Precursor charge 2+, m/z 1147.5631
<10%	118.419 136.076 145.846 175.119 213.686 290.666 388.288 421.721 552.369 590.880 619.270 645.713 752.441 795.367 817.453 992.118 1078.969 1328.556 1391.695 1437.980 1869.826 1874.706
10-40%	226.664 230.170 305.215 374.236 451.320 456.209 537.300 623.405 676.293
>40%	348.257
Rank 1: [+304.2071]-C[+47.9847]YGFVTMSTAEEATK[+304.2071], 0.90
PTMs: a TMTpro tag on the N-terminus, trioxidation on C1 and a TMTpro tag on K15 | Bond coverage: 7 of 14 | Source protein: Scaffold attachment factor B1 (SAFB, Q15424) | Location: 448-462 | Protein's organism: Homo sapiens | Measured neutral mass: 2293.112 Da | Order not shown by the fragments: F4-E11
Peak annotations: {"451.320": "y1", "552.369": "y2", "623.405": "y3", "752.441": "y4", "456.209": "b1", "619.270": "b2", "676.293": "b3", "136.076": "Y immonium", "305.215": "tag ion"}

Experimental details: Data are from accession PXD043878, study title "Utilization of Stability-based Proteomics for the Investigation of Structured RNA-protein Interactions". The sample derives from Homo sapiens. Experimental condition: strain: LNCaP; material: nuclear lysate. Enzyme: trypsin. Fragmentation was carried out by HCD, with Orbitrap Exploris 480 as the instrument.